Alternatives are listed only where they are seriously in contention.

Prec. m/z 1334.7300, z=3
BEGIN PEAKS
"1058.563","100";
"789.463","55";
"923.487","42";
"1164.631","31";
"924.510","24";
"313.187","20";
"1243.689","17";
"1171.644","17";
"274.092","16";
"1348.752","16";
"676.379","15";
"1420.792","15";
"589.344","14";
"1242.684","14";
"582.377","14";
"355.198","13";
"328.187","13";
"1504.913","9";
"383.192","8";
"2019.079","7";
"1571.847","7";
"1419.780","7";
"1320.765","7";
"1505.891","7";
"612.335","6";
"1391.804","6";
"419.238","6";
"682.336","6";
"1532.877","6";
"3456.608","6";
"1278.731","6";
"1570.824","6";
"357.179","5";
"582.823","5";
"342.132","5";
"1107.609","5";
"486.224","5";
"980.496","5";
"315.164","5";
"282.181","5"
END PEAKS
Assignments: 419.238 [y3 +FPR] | 589.344 [y5 +GL] | 676.379 [y6 +S] | 789.463 [y7 +L] | 1058.563 [y10 +PGD] | 1171.644 [y11 +L] | 1242.684 [y12 +A] | 313.187 [b3 +IAQ] | 582.377 [b5 +LR] | 923.487 [b8 +PED] | 1107.609 [b10 +LA] | 1164.631 [b11 +G] | 582.823 [b11++] | 1348.752 [b13 +LA] | 1419.780 [b14 +A] | 1532.877 [b15 +L] | 1320.765 [a13] | 1391.804 [a14] | 282.181 [ALP internal] | 315.164 [SNL internal] | 328.187 [LDV internal] | 342.132 [PED internal] | 357.179 [DLAG internal] | 383.192 [LPGD internal] | 1243.689 [y12 M+1] | 1420.792 [b14 M+1]
Proposed sequence: IAQLRPEDLAGLAALQELDVSNLSLQALPGDLSGLFPR with an M+1 precursor 75% / IAQLRPEDLAGLAALQELDVSNLSLQ[+0.9840]ALPGDLSGLFPR 10% / IAQLRPEDLAGLAALQ[+0.9840]ELDVSNLSLQALPGDLSGLFPR 5%
From protein: Vasorin (VASN, Q6EMK4)

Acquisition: The biological material was derived from Homo sapiens. The peptides result from digestion with trypsin. Fragmentation method: HCD.